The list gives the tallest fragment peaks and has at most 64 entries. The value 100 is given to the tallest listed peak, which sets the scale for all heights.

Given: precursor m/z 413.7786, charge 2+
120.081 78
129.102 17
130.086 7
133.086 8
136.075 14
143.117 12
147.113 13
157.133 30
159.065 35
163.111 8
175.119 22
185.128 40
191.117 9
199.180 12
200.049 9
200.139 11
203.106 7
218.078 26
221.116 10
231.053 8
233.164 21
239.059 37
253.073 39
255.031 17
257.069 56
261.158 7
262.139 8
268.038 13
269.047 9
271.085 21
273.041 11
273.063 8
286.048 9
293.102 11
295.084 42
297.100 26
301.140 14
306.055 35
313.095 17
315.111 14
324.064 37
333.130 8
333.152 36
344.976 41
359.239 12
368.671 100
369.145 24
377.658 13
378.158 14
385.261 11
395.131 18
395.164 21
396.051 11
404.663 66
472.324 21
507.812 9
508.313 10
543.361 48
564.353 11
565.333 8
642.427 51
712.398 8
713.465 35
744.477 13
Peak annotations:
ion	m/z
y1+ +R	175.12
y3+ +AL	359.24
y4+ +I	472.32
y5+ +A	543.36
y6+ +V	642.43
y7+ +A	713.47
b2+ +LA	185.13
a2+	157.13
ID: LAVAIALR, 0.99
Modified residues: none; Chemical formula: C38H71N11O9; Theoretical neutral mass: 825.5436 Da; Cleavages seen: 6 of 7; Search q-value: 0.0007; Source protein: Peroxisomal acyl-coenzyme A oxidase 3 (ACOX3, O15254); Order not shown by the fragments: A6-L7

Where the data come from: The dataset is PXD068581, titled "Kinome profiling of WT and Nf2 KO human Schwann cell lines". The sample material stems from Homo sapiens. The sample: strain: hTERT ipn02.3 2lambda Schwann cell line; material: cultured Schwann cells; genotype: NF2 knockout; clone: NF2 knockout clone 3; medium: DMEM with 10% fetal bovine serum; extract: multiplexed kinase inhibitor bead (MIB) enrichment. Protease: trypsin. These are HCD spectra acquired on Q Exactive HF.